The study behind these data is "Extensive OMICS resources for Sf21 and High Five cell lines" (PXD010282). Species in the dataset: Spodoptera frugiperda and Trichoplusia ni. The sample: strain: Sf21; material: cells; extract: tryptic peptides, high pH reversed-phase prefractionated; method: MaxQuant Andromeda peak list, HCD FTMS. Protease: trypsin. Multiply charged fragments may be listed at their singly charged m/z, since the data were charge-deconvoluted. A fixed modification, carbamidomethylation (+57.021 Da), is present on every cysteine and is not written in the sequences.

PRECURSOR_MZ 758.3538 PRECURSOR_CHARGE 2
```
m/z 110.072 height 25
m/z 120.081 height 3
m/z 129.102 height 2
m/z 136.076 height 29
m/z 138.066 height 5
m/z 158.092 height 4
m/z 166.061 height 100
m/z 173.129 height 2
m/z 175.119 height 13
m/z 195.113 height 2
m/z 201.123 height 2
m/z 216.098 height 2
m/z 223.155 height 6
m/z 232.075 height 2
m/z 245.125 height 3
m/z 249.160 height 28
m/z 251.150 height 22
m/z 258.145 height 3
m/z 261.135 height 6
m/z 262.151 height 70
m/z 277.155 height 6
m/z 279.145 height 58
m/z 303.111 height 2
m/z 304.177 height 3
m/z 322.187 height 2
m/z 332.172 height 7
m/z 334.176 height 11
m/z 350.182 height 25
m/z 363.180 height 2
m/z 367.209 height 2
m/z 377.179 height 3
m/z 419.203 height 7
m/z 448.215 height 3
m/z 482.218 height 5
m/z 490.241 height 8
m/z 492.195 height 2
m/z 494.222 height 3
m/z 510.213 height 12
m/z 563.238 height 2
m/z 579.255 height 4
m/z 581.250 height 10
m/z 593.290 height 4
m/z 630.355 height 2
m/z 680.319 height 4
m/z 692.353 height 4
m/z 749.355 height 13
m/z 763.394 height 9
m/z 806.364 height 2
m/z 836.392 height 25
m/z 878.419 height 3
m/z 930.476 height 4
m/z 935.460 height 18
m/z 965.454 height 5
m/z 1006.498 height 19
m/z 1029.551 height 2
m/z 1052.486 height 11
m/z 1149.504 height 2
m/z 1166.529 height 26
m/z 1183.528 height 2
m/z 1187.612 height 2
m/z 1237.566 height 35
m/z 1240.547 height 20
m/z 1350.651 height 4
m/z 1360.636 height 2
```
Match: [+27.9949]-HIACAVSGLMADSR
Reliability: 90%
Could also be: none
PTMs: formylation on the N-terminus | Molecular formula: C61H102N20O21S2 | Calculated monoisotopic mass: 1514.6970 Da | Mass error: -2.6 ppm | Backbone bonds with an ion: 12 of 13 | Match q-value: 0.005 | Neutral mass: 1514.693 Da | Order not shown by the fragments: G8-L9
Annotated peaks: 110.072 [imm H], 138.066 [a1], 158.092 [y1-NH3], 166.061 [b1], 175.119 [y1], 232.075 [int. AC], 245.125 [y2-NH3], 251.150 [a2], 258.145 [int. AVS], 261.135 [b2-H2O], 262.151 [y2], 279.145 [b2], 303.111 [int. ACA], 322.187 [a3], 332.172 [b3-H2O], 350.182 [b3], 377.179 [y3], 448.215 [y4], 482.218 [a4], 510.213 [b4], 563.238 [b5-H2O], 579.255 [y5], 581.250 [b5], 680.319 [b6], 749.355 [y7], 806.364 [b8-H2O], 836.392 [y8], 935.460 [y9], 1006.498 [y10], 1149.504 [y11-NH3], 1166.529 [y11], 1237.566 [y12], 1350.651 [y13]